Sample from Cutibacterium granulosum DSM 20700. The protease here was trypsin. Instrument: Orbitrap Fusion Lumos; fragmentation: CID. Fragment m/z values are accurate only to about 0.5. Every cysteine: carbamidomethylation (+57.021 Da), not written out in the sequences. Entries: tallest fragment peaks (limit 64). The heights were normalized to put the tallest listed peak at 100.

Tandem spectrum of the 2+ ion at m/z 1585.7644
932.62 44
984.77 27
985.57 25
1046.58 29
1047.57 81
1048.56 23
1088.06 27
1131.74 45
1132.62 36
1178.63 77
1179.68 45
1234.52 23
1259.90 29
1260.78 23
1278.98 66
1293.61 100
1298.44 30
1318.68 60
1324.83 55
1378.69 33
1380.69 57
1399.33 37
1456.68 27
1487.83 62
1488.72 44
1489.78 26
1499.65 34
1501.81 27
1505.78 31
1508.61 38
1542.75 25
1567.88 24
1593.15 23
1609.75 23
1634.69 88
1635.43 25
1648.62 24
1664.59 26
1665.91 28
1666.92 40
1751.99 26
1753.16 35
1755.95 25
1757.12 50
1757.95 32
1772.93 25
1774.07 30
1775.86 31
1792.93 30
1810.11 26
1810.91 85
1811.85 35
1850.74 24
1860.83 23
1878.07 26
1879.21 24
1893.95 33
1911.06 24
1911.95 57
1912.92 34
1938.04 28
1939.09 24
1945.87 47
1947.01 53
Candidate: LDAEFPLVVFQTGSGTQSN[Deamidated]MN[Deamidated]TNEVISNR [60%] / LDAEFPLVVFQTGSGTQSN[Deamidated]MNTN[Deamidated]EVISNR [10%] / LDAEFPLVVFQTGSGTQSN[Deamidated]MNTNEVISN[Deamidated]R [5%] / something else [25%]
Precursor neutral mass: 3169.514 Da
What each peak is under the best match:
932.62 44 y8
984.77 27 b9
985.57 25 none
1046.58 29 none
1047.57 81 y9
1048.56 23 y9 iso1
1088.06 27 none
1131.74 45 b10
1132.62 36 b10 iso1
1178.63 77 y10
1179.68 45 y10 iso1
1234.52 23 none
1259.90 29 b11
1260.78 23 b11 iso1
1278.98 66 none
1293.61 100 y11
1298.44 30 y24++
1318.68 60 none
1324.83 55 none
1378.69 33 none
1380.69 57 y12
1399.33 37 none
1456.68 27 none
1487.83 62 none
1488.72 44 none
1489.78 26 none
1499.65 34 none
1501.81 27 none
1505.78 31 none
1508.61 38 y13
1542.75 25 none
1567.88 24 none
1593.15 23 none
1609.75 23 y14
1634.69 88 none
1635.43 25 none
1648.62 24 none
1664.59 26 none
1665.91 28 none
1666.92 40 y15
1751.99 26 none
1753.16 35 none
1755.95 25 none
1757.12 50 none
1757.95 32 none
1772.93 25 b17-H2O
1774.07 30 none
1775.86 31 none
1792.93 30 none
1810.11 26 none
1810.91 85 y17
1811.85 35 y17 iso1
1850.74 24 none
1860.83 23 none
1878.07 26 b18
1879.21 24 b18 iso1
1893.95 33 none
1911.06 24 none
1911.95 57 y18
1912.92 34 y18 iso1
1938.04 28 none
1939.09 24 none
1945.87 47 none
1947.01 53 none